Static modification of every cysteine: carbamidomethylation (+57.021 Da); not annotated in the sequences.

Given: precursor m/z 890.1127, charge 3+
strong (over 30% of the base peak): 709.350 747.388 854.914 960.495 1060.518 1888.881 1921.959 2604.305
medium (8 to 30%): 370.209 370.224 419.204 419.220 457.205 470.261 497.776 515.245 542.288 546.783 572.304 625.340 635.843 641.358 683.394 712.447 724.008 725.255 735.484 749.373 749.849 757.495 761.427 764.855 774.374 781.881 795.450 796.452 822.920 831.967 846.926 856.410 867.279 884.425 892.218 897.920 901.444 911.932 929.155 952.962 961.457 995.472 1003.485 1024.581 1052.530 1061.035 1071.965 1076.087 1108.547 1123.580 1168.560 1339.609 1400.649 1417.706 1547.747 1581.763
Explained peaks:
mz,ion
419.204,y(3) +PM[+15.9949]R
747.388,y(6) +TLN
960.495,y(8) +NV
370.224,b(3) +NVR
795.450,b(7)
497.776,b(9)^2 +QA
1123.580,b(10) +E
635.843,b(11)^2 +F
1417.706,b(12) +M[+15.9949]
709.350,b(12)^2
854.914,b(14)^2 +YQ
911.932,b(15)^2 +N
1921.959,b(16) +V
961.457,b(16)^2
515.245,y(4)-H2O
764.855,y(12)-NH3^2
1400.649,b(12)-NH3
781.881,b(13)-H2O^2
952.962,b(16)-NH3^2
1003.485,b(17)-NH3^2
884.425,precursor-NH3^3
457.205,internal QQAE
Best match: NVRPVTQQAEFM[+15.9949]YQNVTLNPM[+15.9949]R
Reliability: good, 90%
Alternatives: nothing close
Formula: C114H182N34O36S2 | Calculated mass: 2667.2897 Da | Precursor error: +9.9 ppm | Share of listed intensity explained: 43% | Backbone bonds with an ion: 10 of 21 | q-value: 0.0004 | Neutral mass: 2667.316 Da | Order not fixed by the main ion series: N1-R3, P4-Q7, Q8-A9, Y13-Q14, T17-N19, P20-R22

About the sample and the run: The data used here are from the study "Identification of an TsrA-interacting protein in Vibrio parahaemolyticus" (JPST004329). Recorded for this sample: organism: Vibrio parahaemolyticus; strain: RIMD2210633. Protease used: trypsin.